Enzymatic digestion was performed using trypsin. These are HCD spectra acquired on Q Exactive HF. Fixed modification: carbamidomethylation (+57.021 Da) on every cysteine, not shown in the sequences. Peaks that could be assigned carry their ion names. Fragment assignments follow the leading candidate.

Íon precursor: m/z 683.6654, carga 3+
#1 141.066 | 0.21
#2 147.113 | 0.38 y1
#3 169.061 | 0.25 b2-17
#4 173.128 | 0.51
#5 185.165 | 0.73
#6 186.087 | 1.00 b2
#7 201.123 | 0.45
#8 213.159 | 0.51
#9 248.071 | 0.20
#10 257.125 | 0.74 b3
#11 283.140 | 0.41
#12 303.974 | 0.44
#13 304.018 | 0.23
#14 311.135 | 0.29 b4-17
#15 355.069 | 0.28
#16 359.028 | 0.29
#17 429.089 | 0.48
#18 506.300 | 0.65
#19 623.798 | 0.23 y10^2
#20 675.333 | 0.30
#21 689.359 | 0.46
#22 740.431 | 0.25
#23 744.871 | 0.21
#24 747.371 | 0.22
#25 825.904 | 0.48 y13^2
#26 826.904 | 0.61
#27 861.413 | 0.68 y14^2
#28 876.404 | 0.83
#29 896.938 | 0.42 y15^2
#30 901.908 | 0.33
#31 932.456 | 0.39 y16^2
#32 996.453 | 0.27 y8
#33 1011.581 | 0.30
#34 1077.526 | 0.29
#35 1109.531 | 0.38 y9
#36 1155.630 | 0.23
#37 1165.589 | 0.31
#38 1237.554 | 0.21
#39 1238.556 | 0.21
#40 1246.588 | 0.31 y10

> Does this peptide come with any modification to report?
No, nothing to report.

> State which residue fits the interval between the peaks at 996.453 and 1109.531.
Subtraction gives 113.078, which matches the residue mass of leucine or isoleucine (L/I) (113.084).

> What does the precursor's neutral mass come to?
Computed: 2047.974 Da. Method: (m/z − 1.00728) × 3.

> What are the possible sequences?
ANAAAYLQHLCFENEAVK - very high

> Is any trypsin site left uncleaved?
Zero.

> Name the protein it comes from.
ARVCF delta catenin family member (ARVCF, A0A3Q1LPQ8), residues 386 to 403.